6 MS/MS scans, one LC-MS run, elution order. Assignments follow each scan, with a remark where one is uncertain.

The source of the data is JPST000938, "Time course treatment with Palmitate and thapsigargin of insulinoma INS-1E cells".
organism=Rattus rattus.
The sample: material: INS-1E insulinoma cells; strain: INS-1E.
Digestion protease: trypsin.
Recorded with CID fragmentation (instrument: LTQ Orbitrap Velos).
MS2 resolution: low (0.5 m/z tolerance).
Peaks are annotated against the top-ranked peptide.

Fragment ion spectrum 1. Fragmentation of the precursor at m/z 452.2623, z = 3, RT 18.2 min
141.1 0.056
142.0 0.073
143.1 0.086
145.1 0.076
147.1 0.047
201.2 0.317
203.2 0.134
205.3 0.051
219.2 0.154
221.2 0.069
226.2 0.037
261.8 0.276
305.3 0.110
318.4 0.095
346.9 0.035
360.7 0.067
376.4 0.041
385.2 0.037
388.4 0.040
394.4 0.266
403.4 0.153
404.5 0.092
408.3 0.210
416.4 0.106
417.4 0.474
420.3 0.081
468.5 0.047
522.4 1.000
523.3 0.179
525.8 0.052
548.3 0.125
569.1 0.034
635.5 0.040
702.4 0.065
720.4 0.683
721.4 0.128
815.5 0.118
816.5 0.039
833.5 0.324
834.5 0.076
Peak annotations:
mz,ion
226.2,y1^2+
522.4,y2
261.8,y2^2+
635.5,y3
318.4,y3^2+
346.9,y4^2+
468.5,y6^2+
420.3,b1
548.3,b2
720.4,b4
360.7,b4^2+
833.5,b5
417.4,b5^2+
702.4,b4-H2O
815.5,b5-H2O
408.3,b5-H2O^2+
523.3,y2 13C
721.4,b4 13C
834.5,b5 13C
Top hit: [iTRAQ8plex]-DQN[Deamidated]GLAK[iTRAQ8plex] (0.98)
Calculated monoisotopic mass: 1353.7714 Da
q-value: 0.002
Measured neutral mass: 1353.765 Da
Order not fixed by the main ion series: none

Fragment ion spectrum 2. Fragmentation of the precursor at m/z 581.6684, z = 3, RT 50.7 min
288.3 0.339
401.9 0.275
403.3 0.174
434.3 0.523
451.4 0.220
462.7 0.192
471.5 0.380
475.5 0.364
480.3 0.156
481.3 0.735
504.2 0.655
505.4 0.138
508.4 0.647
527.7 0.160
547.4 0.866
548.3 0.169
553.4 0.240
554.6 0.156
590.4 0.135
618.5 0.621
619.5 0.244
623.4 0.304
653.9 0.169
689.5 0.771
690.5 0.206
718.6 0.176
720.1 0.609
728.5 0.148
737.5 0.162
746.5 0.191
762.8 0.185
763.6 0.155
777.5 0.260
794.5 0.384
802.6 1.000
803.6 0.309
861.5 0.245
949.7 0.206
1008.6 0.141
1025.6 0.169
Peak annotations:
mz,ion
451.4,y1
508.4,y2
623.4,y3
737.5,y4
794.5,y5
471.5,y6^2+
527.7,y7^2+
590.4,b3
689.5,b4
802.6,b5
401.9,b5^2+
949.7,b6
475.5,b6^2+
504.2,b7^2+
618.5,b9^2+
434.3,y1-NH3
777.5,y5-NH3
690.5,b4 13C
803.6,b5 13C
Top hit: [iTRAQ8plex]-N[Deamidated]GLVLFGNDGK[iTRAQ8plex] (0.95)
Calculated monoisotopic mass: 1741.9824 Da
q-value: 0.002
Measured neutral mass: 1741.983 Da
Order not fixed by the main ion series: N1-L3

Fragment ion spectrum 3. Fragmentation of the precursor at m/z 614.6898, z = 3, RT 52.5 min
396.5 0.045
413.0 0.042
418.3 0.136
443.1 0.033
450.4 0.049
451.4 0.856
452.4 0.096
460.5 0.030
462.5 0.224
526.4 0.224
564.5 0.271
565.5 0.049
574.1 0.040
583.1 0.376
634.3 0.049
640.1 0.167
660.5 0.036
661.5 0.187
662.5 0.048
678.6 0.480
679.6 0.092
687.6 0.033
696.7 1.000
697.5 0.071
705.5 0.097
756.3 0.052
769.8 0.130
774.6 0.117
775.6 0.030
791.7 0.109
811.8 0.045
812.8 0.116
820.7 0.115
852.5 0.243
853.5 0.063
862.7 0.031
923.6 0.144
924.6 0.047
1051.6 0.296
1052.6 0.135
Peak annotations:
mz,ion
451.4,y1
564.5,y2
678.6,y3
791.7,y4
396.5,y4^2+
460.5,y5^2+
418.3,b1
705.5,b4
852.5,b5
923.6,b6
462.5,b6^2+
1051.6,b7
526.4,b7^2+
583.1,b8^2+
640.1,b9^2+
696.7,b10^2+
660.5,y3-H2O
661.5,y3-NH3
774.6,y4-NH3
574.1,b8-H2O^2+
452.4,y1 13C
565.5,y2 13C
662.5,y3-NH3 13C
679.6,y3 13C
775.6,y4-NH3 13C
853.5,b5 13C
924.6,b6 13C
1052.6,b7 13C
Top hit: [iTRAQ8plex]-LN[Deamidated]GDFAQLNLK[iTRAQ8plex] (0.95)
Calculated monoisotopic mass: 1841.0508 Da
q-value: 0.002
Measured neutral mass: 1841.048 Da
Order not fixed by the main ion series: N2-D4

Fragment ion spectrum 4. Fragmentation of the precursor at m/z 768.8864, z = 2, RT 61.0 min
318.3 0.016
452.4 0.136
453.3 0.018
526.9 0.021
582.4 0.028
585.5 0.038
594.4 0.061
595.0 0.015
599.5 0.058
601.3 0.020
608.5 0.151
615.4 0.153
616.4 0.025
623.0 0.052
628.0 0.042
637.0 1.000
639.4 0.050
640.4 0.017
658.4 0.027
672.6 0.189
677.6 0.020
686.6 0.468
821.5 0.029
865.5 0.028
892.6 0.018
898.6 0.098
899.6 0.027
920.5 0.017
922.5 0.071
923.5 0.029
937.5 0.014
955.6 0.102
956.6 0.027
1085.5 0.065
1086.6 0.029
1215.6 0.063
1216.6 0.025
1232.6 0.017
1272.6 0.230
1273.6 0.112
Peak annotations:
mz,ion
582.4,y5
639.4,y6
865.5,y8
922.5,y9
1085.5,y10
452.4,b1
615.4,b2
672.6,b3
898.6,b5
955.6,b6
1215.6,b8
1272.6,b9
937.5,b6-H2O
453.3,b1 13C
616.4,b2 13C
640.4,y6 13C
899.6,b5 13C
923.5,y9 13C
956.6,b6 13C
1086.6,y10 13C
1216.6,b8 13C
1273.6,b9 13C
Top hit: [iTRAQ8plex]-FYGPEGPYGVF (0.99)
Calculated monoisotopic mass: 1535.7603 Da
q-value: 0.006
Measured neutral mass: 1535.758 Da
Order not fixed by the main ion series: P4-E5, P7-Y8, V10-F11

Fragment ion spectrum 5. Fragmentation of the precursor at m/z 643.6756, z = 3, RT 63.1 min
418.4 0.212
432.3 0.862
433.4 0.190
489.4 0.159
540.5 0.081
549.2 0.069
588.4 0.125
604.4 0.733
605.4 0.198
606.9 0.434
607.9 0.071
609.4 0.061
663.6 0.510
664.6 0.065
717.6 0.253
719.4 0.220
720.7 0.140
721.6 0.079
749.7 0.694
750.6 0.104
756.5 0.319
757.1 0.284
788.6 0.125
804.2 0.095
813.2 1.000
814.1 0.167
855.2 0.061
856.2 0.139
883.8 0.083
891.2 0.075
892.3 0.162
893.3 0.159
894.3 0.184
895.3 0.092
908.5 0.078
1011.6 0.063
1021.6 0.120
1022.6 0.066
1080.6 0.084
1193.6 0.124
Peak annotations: -
Top hit: no peptide assigned
Measured neutral mass: 1928.005 Da

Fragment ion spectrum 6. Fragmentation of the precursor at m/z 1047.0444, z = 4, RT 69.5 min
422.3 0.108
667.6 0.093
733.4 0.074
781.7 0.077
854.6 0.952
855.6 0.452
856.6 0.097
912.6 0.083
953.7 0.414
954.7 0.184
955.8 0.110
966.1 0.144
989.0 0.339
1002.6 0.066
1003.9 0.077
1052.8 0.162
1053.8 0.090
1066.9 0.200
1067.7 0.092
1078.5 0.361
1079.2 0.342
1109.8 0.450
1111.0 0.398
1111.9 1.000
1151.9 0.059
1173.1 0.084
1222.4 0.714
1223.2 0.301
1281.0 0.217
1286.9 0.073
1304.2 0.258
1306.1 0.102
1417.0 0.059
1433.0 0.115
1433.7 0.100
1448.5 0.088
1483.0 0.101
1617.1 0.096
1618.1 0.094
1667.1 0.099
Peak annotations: -
Top hit: unknown
Measured neutral mass: 4184.148 Da